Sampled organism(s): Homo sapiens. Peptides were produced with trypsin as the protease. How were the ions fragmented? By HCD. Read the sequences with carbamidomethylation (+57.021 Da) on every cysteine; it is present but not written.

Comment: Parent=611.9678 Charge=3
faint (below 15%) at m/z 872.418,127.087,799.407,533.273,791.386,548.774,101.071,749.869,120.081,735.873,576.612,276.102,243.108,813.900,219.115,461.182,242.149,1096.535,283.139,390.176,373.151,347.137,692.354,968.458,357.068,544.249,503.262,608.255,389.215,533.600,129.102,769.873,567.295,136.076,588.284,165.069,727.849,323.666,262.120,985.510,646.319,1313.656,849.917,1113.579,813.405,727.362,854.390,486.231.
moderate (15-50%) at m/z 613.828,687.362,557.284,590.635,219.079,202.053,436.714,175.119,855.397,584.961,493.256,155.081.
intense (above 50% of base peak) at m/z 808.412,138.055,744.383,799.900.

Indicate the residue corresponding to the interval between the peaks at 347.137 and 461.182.
Observed 114.045, residue mass 114.043, matched to asparagine (N).

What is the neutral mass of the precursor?
Evaluating 3 × (m/z − 1.00728) gives 1832.882 Da.

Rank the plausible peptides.
AM(ox)QNFLQLPEAERDR
Probability: 0.99
Competing matches: none close

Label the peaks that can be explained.
101.071: imm. Q, 120.081: imm. F, 155.081: b2-64, 175.119: y1, 219.079: b2, 242.149: LQ internal, 243.108: QN internal, 262.120: NF internal, 276.102: M(ox)Q internal, 283.139: b3-64, 323.666: y5(2+), 347.137: b3, 389.215: FLQ internal, 390.176: QNF internal, 436.714: y7(2+), 461.182: b4, 486.231: EAER internal, 493.256: y8(2+), 503.262: QNFL internal, 544.249: b5-64, 548.774: y9-17(2+), 557.284: y9(2+), 588.284: y14(3+), 590.635: precursor-64(3+), 608.255: b5, 613.828: y10(2+), 646.319: y5, 687.362: y11(2+), 735.873: y12-17(2+), 744.383: y12(2+), 799.407: y13-18(2+), 799.900: y13-17(2+), 808.412: y13(2+), 855.397: y7-17, 872.418: y7, 985.510: y8, 1096.535: y9-17